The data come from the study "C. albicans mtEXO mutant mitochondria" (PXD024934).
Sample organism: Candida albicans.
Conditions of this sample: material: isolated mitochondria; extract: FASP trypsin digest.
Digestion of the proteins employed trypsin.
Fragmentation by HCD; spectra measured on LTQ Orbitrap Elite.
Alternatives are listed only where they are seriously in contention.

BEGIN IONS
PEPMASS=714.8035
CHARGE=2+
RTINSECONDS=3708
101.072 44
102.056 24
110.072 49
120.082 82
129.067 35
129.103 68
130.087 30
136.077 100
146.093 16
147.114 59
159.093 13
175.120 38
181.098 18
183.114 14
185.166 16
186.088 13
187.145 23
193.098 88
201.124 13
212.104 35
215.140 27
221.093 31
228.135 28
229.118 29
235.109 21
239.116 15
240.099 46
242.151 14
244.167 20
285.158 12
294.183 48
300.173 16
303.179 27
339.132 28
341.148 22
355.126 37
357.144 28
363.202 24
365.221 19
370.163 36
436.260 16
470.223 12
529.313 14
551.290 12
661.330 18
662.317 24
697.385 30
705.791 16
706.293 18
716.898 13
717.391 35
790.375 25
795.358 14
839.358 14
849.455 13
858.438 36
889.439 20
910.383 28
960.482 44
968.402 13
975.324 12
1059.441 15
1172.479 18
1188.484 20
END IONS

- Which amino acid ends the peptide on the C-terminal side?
  That is lysine (K).

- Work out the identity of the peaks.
  147.114: y1
294.183: y2
365.221: y3
436.260: y4
551.290: y5
795.358: y7
910.383: y8
1172.479: y10
129.103: y1-H2O
130.087: y1-NH3
239.116: b2-H2O
240.099: b2-NH3
355.126: b3-NH3
101.072: a1
705.791: p-H2O^2
706.293: p-NH3^2
102.056: imm. E
120.082: imm. F

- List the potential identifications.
  QQDFDEDDAAFK
ID confidence: 0.99

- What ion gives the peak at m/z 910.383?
  The ion at m/z 910.383 is y8, corresponding to the last 8 residues (DEDDAAFK), charge 1+.

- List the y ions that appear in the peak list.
  y1, y2, y3, y4, y5, y7, y8 and y10.

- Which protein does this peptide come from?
  Translation machinery-associated protein 7 (CAALFM_CR09640CA, A0A1D8PU05), residues 19 to 30.